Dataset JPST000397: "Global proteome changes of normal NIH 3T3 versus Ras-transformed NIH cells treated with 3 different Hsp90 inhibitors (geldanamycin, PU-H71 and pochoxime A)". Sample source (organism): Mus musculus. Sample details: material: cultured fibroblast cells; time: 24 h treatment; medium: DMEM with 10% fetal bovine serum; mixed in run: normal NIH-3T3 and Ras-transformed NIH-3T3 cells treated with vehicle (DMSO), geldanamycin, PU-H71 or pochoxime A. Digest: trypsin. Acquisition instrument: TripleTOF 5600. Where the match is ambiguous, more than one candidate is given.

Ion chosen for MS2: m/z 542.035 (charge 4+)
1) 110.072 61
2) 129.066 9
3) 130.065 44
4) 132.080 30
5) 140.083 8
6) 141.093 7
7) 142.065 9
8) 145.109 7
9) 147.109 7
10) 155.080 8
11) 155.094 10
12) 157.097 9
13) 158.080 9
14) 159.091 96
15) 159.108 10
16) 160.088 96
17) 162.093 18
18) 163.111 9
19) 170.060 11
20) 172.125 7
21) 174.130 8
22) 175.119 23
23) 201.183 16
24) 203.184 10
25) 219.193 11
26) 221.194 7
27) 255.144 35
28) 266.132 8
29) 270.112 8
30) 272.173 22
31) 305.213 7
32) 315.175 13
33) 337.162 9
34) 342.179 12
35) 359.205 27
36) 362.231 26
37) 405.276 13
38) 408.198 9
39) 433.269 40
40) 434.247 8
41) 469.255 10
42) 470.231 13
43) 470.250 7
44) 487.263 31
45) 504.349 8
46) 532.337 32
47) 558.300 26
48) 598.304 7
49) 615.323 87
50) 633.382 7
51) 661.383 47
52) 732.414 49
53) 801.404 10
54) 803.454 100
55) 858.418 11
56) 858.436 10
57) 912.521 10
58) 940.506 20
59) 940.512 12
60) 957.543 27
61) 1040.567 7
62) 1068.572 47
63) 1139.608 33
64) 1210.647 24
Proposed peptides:
1) (itraq8)-GAVEAAHQAAPGWGAQSPR (very strong)
Modified residues: an iTRAQ 8-plex tag on the N-terminus
Formula: C87[13C]7H145N30[15N]O28
Matched intensity: 68%
Protein: Aldehyde dehydrogenase family 16 member A1 (Aldh16a1, Q571I9)
Protein's organism: Mus musculus
Measured neutral mass: 2164.111 Da
Order taken from the database: none
Ions assigned:
ion	m/z
b6	803.45
Imm-W	159.09
y6	615.32
Imm-H	110.07
b5	732.41
b4	661.38
b8	1068.57
b2	433.27
y2-NH3	255.14
b9	1139.61
b3	532.34
y4	487.26
y3	359.21
y5	558.30
b1	362.23
b10	1210.65
y1	175.12
y2	272.17
a2	405.28
y4-NH3	470.23
b7	940.51
y3-NH3	342.18
y8	858.42
y7	801.40
y4-H2O	469.26
a7	912.52
internal-AHQ	337.16
internal-GA	129.07
internal-AAHQ	408.20
a3	504.35
internal-PG	155.08
y6-NH3	598.30
whole tag	305.21
a4	633.38